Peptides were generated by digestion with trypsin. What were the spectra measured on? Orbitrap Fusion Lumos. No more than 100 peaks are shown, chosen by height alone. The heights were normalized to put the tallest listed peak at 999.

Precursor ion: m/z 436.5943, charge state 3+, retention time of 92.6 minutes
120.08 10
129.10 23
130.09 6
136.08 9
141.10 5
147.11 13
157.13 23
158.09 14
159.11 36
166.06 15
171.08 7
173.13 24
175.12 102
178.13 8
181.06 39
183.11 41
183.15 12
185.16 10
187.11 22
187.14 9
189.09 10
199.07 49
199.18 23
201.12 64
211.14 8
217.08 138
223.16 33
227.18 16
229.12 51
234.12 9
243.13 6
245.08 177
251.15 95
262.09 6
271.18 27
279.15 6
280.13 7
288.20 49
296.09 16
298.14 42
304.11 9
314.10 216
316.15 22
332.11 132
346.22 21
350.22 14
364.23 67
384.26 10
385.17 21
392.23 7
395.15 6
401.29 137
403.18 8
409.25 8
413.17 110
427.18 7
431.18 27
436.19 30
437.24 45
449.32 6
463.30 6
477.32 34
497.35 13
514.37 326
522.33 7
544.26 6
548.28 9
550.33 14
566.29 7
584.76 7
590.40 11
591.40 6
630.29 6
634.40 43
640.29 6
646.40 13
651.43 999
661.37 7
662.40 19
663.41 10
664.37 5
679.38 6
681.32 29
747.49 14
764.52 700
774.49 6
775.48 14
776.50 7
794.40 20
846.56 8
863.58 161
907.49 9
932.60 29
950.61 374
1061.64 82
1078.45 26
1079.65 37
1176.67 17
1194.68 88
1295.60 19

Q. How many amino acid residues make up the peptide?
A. Residue count: 11.

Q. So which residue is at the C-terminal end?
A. The residue is arginine (R).

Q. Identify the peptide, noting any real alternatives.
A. IDESVIHLLLR
How sure: confident
Other contenders: none found

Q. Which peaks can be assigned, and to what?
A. [(651.43, "y5"), (764.52, "y6"), (950.61, "y8"), (514.37, "y4"), (314.10, "internal-DES-H2O"), (245.08, "internal-DE"), (863.58, "y7"), (217.08, "internal-ES"), (401.29, "y3"), (332.11, "internal-DES"), (175.12, "y1"), (251.15, "internal-IH"), (1194.68, "y10"), (1061.64, "y9-H2O"), (364.23, "internal-IHL"), (201.12, "a2"), (229.12, "b2"), (288.20, "y2"), (199.07, "internal-ES-H2O"), (634.40, "y5-NH3"), (298.14, "internal-ESV-H2O"), (1079.65, "y9"), (159.11, "internal-SV-CO"), (477.32, "internal-IHLL"), (223.16, "internal-IH-CO"), (932.60, "y8-H2O"), (431.18, "internal-DESV"), (271.18, "y2-NH3"), (199.18, "internal-LL-CO"), (316.15, "internal-ESV"), (187.11, "internal-SV"), (794.40, "b7"), (1176.67, "y10-H2O"), (227.18, "internal-LL"), (350.22, "internal-VIH"), (747.49, "y6-NH3"), (158.09, "y1-NH3"), (497.35, "y4-NH3"), (189.09, "internal-ES-CO"), (384.26, "y3-NH3"), (907.49, "b8"), (846.56, "y7-NH3"), (427.18, "b4-H2O"), (544.26, "b5")]

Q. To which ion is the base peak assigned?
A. For m/z 651.43, the assignment is y5: the last 5 residues (HLLLR), charge 1+.

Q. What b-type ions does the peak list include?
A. b2, b5, b7 and b8.